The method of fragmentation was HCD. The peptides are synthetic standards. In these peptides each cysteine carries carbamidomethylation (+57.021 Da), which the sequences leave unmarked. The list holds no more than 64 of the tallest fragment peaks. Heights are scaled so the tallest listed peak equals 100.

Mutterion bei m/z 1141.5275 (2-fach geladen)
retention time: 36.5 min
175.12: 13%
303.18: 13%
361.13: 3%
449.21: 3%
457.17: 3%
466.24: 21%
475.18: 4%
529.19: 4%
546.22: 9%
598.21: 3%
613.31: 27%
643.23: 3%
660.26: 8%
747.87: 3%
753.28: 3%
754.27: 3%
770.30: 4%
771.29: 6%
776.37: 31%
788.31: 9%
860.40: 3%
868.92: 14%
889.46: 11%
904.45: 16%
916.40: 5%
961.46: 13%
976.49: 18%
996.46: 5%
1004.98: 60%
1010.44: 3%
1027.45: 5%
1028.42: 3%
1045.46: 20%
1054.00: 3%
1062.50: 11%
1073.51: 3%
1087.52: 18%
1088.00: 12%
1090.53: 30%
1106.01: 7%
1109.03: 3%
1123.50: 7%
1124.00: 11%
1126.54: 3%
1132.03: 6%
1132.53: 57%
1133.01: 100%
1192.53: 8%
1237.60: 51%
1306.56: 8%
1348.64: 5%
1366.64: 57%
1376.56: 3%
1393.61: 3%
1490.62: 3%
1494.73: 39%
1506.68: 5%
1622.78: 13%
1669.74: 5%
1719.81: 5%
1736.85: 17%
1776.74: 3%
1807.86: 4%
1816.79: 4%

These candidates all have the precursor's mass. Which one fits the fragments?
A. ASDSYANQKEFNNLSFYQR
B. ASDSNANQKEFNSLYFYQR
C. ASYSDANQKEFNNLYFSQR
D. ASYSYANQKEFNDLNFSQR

B = ASDSNANQKEFNSLYFYQR.

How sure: high, 99%
Fragment matches: 1133.01: parent-NH3^2+, 1004.98: y16^2+, 1132.53: parent-H2O^2+, 1366.64: y10, 1237.60: y9, 1494.73: y11, 776.37: y5, 1090.53: y8, 613.31: y4, 466.24: y3, 1045.46: b10, 976.49: y7, 1736.85: y13, 904.45: y14^2+, 868.92: y13^2+, 1622.78: y12, 175.12: y1, 961.46: y15^2+, 303.18: y2, 1062.50: y17^2+, 889.46: y6, 546.22: b6, 788.31: b8, 1192.53: b11, 1306.56: b12, 660.26: b7, 1106.01: y18^2+, 771.29: b8-NH3, 916.40: b9, 1719.81: y13-NH3, 996.46: y16-NH3^2+, 1348.64: y10-H2O, 1669.74: b15, 1027.45: b10-H2O, 1506.68: b14, 475.18: b5, 1807.86: y14, 529.19: b6-NH3, 770.30: b8-H2O, 1816.79: b16, 449.21: y3-NH3, 643.23: b7-NH3, 1028.42: b10-NH3, 860.40: y13-NH3^2+, 1376.56: b13-NH3, 457.17: b5-H2O, 1073.51: y8-NH3, 361.13: b4, 1393.61: b13, 747.87: y11^2+